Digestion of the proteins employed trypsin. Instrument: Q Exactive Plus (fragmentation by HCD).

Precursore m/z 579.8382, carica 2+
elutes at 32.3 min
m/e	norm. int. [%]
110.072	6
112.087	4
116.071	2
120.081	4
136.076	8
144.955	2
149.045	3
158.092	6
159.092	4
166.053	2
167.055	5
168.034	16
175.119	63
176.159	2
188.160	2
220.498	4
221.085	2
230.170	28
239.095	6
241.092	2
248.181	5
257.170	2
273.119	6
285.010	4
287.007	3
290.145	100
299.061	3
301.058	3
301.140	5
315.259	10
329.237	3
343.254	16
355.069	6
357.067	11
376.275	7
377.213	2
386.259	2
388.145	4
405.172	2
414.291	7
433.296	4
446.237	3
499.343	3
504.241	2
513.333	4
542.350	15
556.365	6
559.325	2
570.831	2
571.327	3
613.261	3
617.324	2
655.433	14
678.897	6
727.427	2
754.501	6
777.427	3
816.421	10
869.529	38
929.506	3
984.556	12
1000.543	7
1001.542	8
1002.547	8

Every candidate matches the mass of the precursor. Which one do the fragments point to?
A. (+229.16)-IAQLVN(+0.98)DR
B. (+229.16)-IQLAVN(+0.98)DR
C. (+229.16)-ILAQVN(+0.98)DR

A, peptide (+229.16)-IAQLVN(+0.98)DR.

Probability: 99%
Annotated peaks:
290.145 y2
175.119 y1
869.529 b6
230.170 tag ion
343.254 b1
542.350 b3
655.433 b4
984.556 b7
816.421 y7
315.259 a1
414.291 b2
754.501 b5
158.092 y1-NH3
273.119 y2-NH3
388.145 y3-NH3
112.087 imm. R-NH3
571.327 p-NH3 2+
570.831 p-H2O 2+
617.324 y5
504.241 y4
405.172 y3